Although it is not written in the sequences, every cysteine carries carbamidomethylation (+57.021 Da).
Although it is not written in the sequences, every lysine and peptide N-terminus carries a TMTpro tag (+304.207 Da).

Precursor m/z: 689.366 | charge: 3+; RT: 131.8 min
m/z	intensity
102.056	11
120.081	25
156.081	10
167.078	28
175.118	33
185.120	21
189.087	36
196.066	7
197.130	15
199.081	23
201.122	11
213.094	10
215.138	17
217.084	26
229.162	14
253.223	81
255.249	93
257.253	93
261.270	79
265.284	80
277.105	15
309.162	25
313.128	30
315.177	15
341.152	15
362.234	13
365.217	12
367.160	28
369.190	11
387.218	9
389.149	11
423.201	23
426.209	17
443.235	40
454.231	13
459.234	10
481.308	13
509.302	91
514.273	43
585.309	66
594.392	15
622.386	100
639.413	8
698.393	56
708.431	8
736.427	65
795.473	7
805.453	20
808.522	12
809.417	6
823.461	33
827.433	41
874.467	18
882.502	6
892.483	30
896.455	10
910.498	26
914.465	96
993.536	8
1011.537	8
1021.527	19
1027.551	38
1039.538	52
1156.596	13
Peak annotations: {"175.118": "y(1)+", "443.235": "y(4)+", "514.273": "y(5)+", "585.309": "y(6)+", "698.393": "y(7)+", "827.433": "y(8)+", "914.465": "y(9)+", "1027.551": "y(10)+", "1156.596": "y(11)+", "362.234": "b(1)+", "509.302": "b(2)+", "622.386": "b(3)+", "736.427": "b(4)+", "823.461": "b(5)+", "910.498": "b(6)+", "1039.538": "b(7)+", "369.190": "y(3)-NH3+", "426.209": "y(4)-NH3+", "809.417": "y(8)-H2O+", "896.455": "y(9)-H2O+", "805.453": "b(5)-H2O+", "892.483": "b(6)-H2O+", "1021.527": "b(7)-H2O+", "481.308": "a(2)+", "594.392": "a(3)+", "708.431": "a(4)+", "882.502": "a(6)+", "1011.537": "a(7)+", "201.122": "internal LS", "102.056": "E immonium", "120.081": "F immonium"}
Matches:
  GFLNSSELSELAAGPNR	0.99
Explained intensity: 53%
Backbone bonds with an ion: 14 of 16
Observed mass: 2065.076 Da
Order taken from the database: G14-N16

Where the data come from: Derived from Cricetulus griseus. Recorded for this sample: run type: fraction series; strain: CHO-K1 GS; material: cells; extract: tryptic peptides, high pH reversed-phase fraction; fraction: fraction 3. The proteins were cleaved with trypsin. The experiment used timsTOF Pro as its mass spectrometer.